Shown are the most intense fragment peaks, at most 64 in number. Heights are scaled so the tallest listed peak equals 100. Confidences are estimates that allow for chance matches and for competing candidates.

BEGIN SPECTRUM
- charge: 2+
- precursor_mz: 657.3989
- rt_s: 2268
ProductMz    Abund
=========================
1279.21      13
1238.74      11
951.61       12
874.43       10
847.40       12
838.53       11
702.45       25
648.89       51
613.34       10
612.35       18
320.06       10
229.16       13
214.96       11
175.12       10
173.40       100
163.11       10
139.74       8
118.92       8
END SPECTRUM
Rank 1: RLNLDLLITSR, 90%
Molecular formula: C57H104N18O17 | Calculated monoisotopic mass: 1312.7827 Da | Explained intensity: 37% | Backbone bonds with an ion: 4 of 10 | From protein: Bacterial membrane protein YfhO (FEAC_03120, A0A0D8FXK0) | Protein positions: 598-608 | Protein's organism: Ferrimicrobium acidiphilum | Order not shown by the fragments: R1-D5, T9-S10
Assignments: y1 (175.12), y6 (702.45), b5 (612.35), b7 (838.53), b8 (951.61), parent-NH3^2 (648.89)

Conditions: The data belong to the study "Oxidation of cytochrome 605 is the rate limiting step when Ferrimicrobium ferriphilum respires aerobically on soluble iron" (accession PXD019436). organism=Ferrimicrobium acidiphilum DSM 19497. The sample: run type: fraction series; strain: DSM 19497; material: cells; fraction: basic reverse phase fraction 03. The digesting enzyme was trypsin. Which instrument and fragmentation? Orbitrap Fusion and HCD.